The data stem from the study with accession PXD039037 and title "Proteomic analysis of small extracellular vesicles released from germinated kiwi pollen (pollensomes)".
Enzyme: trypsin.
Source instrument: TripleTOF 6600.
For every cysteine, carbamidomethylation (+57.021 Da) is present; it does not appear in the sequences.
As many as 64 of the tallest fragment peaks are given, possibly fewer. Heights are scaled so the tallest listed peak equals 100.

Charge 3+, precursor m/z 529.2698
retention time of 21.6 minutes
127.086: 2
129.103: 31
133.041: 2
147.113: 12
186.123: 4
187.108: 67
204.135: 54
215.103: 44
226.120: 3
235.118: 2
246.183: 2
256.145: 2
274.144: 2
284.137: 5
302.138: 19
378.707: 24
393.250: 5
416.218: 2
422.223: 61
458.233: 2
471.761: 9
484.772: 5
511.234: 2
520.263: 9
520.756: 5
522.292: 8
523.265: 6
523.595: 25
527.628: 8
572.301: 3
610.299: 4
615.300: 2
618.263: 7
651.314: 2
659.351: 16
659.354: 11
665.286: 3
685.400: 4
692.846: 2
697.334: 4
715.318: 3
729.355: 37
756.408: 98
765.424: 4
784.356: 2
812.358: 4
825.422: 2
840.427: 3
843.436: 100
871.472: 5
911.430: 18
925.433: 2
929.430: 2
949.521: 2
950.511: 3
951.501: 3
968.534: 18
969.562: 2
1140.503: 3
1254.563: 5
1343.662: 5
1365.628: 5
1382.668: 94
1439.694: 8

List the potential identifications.
KNNTCPWLRPDGK, 0.99

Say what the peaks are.
1382.67 b11 | 187.11 y2-NH3 | 204.14 y2 | 729.36 y12 2+ | 129.10 y1-H2O | 523.60 parent-NH3 3+ | 302.14 y3-NH3 | 968.53 y8 | 147.11 y1 | 1439.69 b12 | 618.26 b5 | 523.27 parent-H2O 3+ | 484.77 y8 2+ | 1365.63 b11-NH3 | 1343.66 y11 | 871.47 y7 | 685.40 y6 | 186.12 y2-H2O | 950.51 y8-H2O | 951.50 y8-NH3 | 715.32 b6 | 226.12 b2-NH3 | 416.22 y4 | 458.23 b4 | 615.30 y10 2+

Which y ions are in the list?
y1, y2, y4, y6, y7, y8, y10, y11 and y12.